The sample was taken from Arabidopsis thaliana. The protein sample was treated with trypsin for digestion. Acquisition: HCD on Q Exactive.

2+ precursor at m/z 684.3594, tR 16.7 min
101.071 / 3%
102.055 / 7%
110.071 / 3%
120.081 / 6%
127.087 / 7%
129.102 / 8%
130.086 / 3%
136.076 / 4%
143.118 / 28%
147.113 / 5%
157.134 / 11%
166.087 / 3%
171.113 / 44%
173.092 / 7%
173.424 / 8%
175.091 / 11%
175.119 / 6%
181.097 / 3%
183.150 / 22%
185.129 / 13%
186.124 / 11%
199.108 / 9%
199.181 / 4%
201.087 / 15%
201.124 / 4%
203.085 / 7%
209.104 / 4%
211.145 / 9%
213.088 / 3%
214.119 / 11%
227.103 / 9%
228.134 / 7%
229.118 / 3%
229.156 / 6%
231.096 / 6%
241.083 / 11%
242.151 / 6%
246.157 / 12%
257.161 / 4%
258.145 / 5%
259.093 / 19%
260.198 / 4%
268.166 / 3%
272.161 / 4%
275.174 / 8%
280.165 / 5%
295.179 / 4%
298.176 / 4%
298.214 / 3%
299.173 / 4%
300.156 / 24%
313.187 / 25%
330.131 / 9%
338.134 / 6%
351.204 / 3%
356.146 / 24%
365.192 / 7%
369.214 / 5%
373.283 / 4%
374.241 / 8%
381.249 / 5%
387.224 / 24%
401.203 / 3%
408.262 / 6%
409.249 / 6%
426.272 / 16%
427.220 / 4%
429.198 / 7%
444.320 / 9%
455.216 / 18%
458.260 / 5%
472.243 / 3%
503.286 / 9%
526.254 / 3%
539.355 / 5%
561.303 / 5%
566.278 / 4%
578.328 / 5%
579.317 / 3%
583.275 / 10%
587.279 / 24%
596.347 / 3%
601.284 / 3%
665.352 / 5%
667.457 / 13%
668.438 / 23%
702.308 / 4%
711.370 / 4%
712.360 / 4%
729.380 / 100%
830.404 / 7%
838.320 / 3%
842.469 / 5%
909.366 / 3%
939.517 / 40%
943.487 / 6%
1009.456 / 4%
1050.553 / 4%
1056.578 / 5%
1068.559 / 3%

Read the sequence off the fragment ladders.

Neutral precursor mass: 1366.704 Da, from m/z 684.3594 at charge 2+.

y series, reading in from the C-terminus, initial value water plus a proton (19.018):
y1 147.113: +128.095 = K
y2 275.174: +128.061 = Q
y3 374.241: +99.067 = V
y4 503.286: +129.045 = E
y6 729.380: +226.094 = a gap that may be E + P (this step gives no order)
y7 842.469: +113.089 = L/I
y8 939.517: +97.048 = P
y9 1068.559: +129.042 = E
Going from the last y ion to the whole peptide (MH+): 299.15 = a gap that may be L/I + W (this step gives no order)

b ions, from the N-terminus, starting at a proton (1.007):
b2 171.113: +170.106 = a gap that may be A + V, or G + L/I (this step gives no order)
b3 300.156: +129.043 = E
b4 429.198: +129.042 = E
b5 526.254: +97.056 = P

Partial sequence: [gap 170.106]EEPL[gap 226.094]EVQK. L is written for L/I.

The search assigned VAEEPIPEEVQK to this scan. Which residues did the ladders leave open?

- VA: calculated 170.106, observed 170.106
- PE: calculated 226.095, observed 226.094
Its calculated mass is 1366.698 Da, and the precursor gives 1366.704.

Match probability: 0.99
Peaks accounted for:
* 101.071 = imm(Q)
* 102.055 = imm(E)
* 129.102 = y(1)-H2O
* 130.086 = y(1)-NH3
* 143.118 = a(2)
* 147.113 = y(1)
* 171.113 = b(2)
* 257.161 = y(2)-H2O
* 258.145 = y(2)-NH3
* 272.161 = a(3)
* 275.174 = y(2)
* 300.156 = b(3)
* 330.131 = int. AEE
* 338.134 = int. EEP-H2O
* 356.146 = int. EEP
* 365.192 = y(6) 2+
* 374.241 = y(3)
* 401.203 = a(4)
* 429.198 = b(4)
* 455.216 = int. PEEV
* 503.286 = y(4)
* 526.254 = b(5)
* 583.275 = int. PEEVQ
* 665.352 = int. PIPEEV
* 711.370 = y(6)-H2O
* 712.360 = y(6)-NH3
* 729.380 = y(6)
* 842.469 = y(7)
* 939.517 = y(8)
* 1050.553 = y(9)-H2O
* 1068.559 = y(9)